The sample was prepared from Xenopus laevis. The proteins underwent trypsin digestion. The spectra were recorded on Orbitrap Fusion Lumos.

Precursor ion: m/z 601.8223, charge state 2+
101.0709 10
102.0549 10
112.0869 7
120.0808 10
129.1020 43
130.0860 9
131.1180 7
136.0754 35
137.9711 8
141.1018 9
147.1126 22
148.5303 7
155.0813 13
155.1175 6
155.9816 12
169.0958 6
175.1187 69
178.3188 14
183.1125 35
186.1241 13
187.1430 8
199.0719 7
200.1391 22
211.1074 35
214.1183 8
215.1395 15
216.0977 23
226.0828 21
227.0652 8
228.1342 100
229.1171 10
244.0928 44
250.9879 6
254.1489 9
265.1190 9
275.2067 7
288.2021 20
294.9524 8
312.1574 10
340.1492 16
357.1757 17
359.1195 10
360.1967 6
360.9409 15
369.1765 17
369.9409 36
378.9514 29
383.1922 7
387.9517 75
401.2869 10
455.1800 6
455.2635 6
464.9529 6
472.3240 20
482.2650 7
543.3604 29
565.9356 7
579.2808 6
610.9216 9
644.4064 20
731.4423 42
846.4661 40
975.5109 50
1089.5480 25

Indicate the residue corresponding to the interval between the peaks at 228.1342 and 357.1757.
The gap equals 129.0415 and corresponds to glutamate (E), which has a residue mass of 129.0426.

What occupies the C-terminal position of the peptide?
Arginine, written R.

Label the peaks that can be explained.
102.0549 imm. E, 112.0869 imm. R-NH3, 175.1187 y1, 200.1391 a2, 211.1074 b2-NH3, 216.0977 internal NE-CO, 226.0828 internal NE-H2O, 228.1342 b2, 244.0928 internal NE, 288.2021 y2, 340.1492 b3-NH3, 357.1757 b3, 359.1195 internal NED, 401.2869 y3, 455.1800 b4-NH3, 472.3240 y4, 543.3604 y5, 644.4064 y6, 731.4423 y7, 846.4661 y8, 975.5109 y9, 1089.5480 y10

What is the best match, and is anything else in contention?
1. INEDSTAALIR 0.99

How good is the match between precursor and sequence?
m/z (calc) = 601.8224; error = -0.2 ppm.

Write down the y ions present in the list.
y1, y2, y3, y4, y5, y6, y7, y8, y9 and y10.

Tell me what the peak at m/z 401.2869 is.
The peak at m/z 401.2869 is the ion y3, which here means the last 3 residues (LIR), charge 1+.

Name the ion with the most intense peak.
m/z 228.1342 represents b2, namely the first 2 residues (IN), charge 1+.